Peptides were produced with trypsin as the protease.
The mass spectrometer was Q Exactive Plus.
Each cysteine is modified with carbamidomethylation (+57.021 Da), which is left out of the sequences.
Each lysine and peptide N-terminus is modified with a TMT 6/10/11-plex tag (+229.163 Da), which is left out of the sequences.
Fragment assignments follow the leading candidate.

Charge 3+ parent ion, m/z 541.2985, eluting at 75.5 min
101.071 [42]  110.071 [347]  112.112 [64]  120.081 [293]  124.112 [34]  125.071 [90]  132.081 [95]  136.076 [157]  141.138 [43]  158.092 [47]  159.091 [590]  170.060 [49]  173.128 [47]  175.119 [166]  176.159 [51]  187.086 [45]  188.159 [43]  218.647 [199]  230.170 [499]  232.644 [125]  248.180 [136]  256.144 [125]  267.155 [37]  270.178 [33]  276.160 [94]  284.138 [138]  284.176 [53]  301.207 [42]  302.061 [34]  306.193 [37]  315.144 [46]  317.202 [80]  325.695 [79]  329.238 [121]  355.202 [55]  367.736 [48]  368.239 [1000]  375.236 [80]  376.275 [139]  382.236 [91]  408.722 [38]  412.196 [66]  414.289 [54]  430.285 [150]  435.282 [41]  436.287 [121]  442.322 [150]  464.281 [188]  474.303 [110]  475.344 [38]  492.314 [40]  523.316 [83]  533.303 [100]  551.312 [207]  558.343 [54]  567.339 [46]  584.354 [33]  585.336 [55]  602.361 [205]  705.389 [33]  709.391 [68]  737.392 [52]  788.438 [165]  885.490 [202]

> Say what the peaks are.
159.091 (W immonium) | 230.170 (intact tag) | 110.071 (H immonium) | 551.312 (b3) | 602.361 (y5) | 885.490 (y7) | 464.281 (b2) | 175.119 (y1) | 788.438 (y6) | 232.644 (b2++) | 436.287 (a2) | 474.303 (y4) | 533.303 (b3-H2O) | 276.160 (b3++) | 523.316 (a3) | 375.236 (y3) | 412.196 (internal-PWQ) | 585.336 (y5-NH3) | 737.392 (b4) | 158.092 (y1-NH3) | 101.071 (Q immonium) | 408.722 (b5-H2O++) | 267.155 (b3-H2O++) | 584.354 (y5-H2O)

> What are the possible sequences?
PHSWPWQVSLR - 0.99

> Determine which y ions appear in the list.
y1, y3, y4, y5, y6 and y7.

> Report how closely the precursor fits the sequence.
Calculation gives m/z 541.2982, hence an error of +0.5 ppm.